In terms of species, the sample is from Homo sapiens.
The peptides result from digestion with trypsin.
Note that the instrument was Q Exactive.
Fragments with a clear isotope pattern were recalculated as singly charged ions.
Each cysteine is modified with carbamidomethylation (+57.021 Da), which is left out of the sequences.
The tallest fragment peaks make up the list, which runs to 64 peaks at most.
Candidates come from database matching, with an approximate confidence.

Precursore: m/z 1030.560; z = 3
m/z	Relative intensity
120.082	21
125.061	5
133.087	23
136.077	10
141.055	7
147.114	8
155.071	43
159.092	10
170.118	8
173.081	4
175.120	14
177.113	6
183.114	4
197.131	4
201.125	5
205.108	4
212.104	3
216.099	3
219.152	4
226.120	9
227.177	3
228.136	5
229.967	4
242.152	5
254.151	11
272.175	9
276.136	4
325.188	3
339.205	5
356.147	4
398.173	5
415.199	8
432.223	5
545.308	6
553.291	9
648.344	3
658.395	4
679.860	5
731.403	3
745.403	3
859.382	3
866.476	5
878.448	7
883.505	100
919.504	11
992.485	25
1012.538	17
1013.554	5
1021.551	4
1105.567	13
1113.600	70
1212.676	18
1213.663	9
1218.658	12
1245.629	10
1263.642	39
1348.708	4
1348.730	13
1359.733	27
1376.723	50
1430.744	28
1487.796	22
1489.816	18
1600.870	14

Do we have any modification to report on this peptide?
No.

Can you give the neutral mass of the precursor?
M = (m/z − 1.00728) × 3 = 3088.658 Da.

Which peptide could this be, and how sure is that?
ASLPNLSHVTENLIIGAFVTEPQIIQER
Confidence: almost certain, 99%

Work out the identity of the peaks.
883.505 (y7+), 1113.600 (y9+), 1376.723 (b13+), 1263.642 (b12+), 1359.733 (y11+), 1487.796 (y13+), 120.082 (immonium F), 1212.676 (y10+), 1489.816 (b14+), 1012.538 (y8+), 1600.870 (y14+), 175.120 (y1+), 1348.730 (a13+), 254.151 (b3-H2O+), 919.504 (b9+), 1245.629 (b12-H2O+), 226.120 (int PQ), 415.199 (y3-NH3+), 545.308 (y4+), 339.205 (int PQI), 228.136 (int NL), 679.860 (b13-H2O++), 201.125 (int SL), 432.223 (y3+), 242.152 (int QI), 866.476 (y7-NH3+), 276.136 (int GAF), 183.114 (int SL-H2O), 658.395 (y5+), 212.104 (int PN), 745.403 (b14++), 227.177 (int LI), 325.188 (int LPN)

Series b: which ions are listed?
b9, b12, b13 and b14.

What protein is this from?
Breast cancer type 1 susceptibility protein (BRCA1, P38398), residues 469 to 496.